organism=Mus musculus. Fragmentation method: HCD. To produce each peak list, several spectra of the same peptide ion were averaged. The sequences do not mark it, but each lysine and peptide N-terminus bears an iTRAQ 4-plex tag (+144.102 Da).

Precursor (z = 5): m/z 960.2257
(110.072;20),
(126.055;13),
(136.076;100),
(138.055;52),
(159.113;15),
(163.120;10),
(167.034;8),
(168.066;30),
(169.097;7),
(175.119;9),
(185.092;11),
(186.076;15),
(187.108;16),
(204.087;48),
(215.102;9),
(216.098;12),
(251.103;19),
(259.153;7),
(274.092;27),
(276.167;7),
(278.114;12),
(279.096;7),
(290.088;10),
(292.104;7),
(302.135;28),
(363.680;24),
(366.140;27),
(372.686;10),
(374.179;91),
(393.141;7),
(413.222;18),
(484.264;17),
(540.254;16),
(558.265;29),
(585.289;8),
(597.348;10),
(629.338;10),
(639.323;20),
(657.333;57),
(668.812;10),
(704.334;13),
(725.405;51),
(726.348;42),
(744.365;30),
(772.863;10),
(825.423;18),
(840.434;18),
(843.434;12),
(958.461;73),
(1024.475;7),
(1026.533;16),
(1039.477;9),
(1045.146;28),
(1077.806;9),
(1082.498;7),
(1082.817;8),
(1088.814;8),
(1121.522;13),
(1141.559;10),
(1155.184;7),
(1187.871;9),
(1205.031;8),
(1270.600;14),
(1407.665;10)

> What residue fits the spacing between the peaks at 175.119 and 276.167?
A residue mass of 101.048, that of threonine (T), matches the observed gap of 101.048.

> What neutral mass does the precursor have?
4796.092 Da. Working: subtract the proton mass 1.00728 from the m/z, then multiply by 5.

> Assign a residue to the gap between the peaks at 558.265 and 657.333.
The spacing of 99.068 matches valine (V), whose residue mass is 99.068.

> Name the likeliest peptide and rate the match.
NDPSVSVDYNTTEPAVRWDS(ph)YENFNQHHEDSVDGALAHTR
Certainty: very likely, 90%
Other candidates: NDPSVSVDYNTT(ph)EPAVRWDSYENFNQHHEDSVDGALAHTR, long shot, 5%
The peaks do not settle the modification site.

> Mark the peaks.
175.119: y1+, 276.167: y2+, 413.222: y3+, 484.264: y4+, 597.348: y5+, 725.405: y7+, 840.434: y8+, 1026.533: y10+, 1141.559: y11+, 1270.600: y12+, 1407.665: y13+, 704.334: y13++, 772.863: y14++, 1024.475: y18++, 1077.806: y27+++, 259.153: b1+, 374.179: b2+, 558.265: b4+, 657.333: b5+, 744.365: b6+, 843.434: b7+, 958.461: b8+, 1121.522: b9+, 1205.031: y21-H3PO4++, 540.254: b4-H2O+, 639.323: b5-H2O+, 825.423: b7-H2O+, 629.338: a5+, 159.113: SV-CO internal, 169.097: PA internal, 185.092: PS internal, 187.108: SV internal, 215.102: VD internal, 216.098: NT internal, 251.103: DY-CO internal, 278.114: YN internal, 279.096: DY internal, 302.135: SVD internal, 393.141: DYN internal, 585.289: PSVSVD internal, 110.072: immonium H, 136.076: immonium Y

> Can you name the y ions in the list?
y1, y2, y3, y4, y5, y7, y8, y10, y11, y12, y13, y14, y18 and y27.

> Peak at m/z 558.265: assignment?
The peak at m/z 558.265 comes from b4+, that is, the first 4 residues (NDPS), charge 1+.

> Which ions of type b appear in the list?
b1, b2, b4, b5, b6, b7, b8 and b9.

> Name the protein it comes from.
Tensin-2 (Tns2, Q8CGB6), residues 436 to 475.